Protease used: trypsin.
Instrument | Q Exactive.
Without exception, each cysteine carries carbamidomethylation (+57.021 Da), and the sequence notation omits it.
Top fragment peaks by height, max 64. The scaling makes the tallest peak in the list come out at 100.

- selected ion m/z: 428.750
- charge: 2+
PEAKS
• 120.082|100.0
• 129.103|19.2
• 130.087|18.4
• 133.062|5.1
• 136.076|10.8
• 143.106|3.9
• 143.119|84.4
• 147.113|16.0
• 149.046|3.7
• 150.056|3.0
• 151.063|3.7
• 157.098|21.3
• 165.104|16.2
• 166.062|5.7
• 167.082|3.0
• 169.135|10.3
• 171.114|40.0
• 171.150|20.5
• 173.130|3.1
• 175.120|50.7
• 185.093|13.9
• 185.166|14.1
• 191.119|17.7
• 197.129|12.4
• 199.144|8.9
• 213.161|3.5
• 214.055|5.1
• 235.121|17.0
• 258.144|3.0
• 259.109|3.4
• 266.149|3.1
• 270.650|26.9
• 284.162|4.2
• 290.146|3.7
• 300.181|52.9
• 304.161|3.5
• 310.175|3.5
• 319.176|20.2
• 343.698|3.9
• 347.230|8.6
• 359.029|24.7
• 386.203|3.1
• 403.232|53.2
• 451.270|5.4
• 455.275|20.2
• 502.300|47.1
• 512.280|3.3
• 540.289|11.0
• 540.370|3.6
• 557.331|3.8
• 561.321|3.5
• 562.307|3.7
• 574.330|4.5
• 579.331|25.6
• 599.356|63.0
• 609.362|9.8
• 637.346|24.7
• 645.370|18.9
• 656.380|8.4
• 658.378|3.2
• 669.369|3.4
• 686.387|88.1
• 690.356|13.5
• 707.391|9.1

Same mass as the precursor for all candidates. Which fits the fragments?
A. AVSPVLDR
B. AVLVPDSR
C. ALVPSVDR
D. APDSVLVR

A
Matched b and y ions by option: 10 for A, 4 for B, 2 for C and 1 for D.

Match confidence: very high, 99%
Peak assignments:
175.120 y1
290.146 y2
403.232 y3
502.300 y4
599.356 y5
300.181 y5 2+
686.387 y6
343.698 y6 2+
171.114 b2
258.144 b3
386.203 y3-NH3
143.119 a2
157.098 internal SP-CO
167.082 internal SP-H2O
169.135 internal PV-CO
185.093 internal SP
185.166 internal VL-CO
197.129 internal PV
213.161 internal VL
266.149 internal VSP-H2O
284.162 internal VSP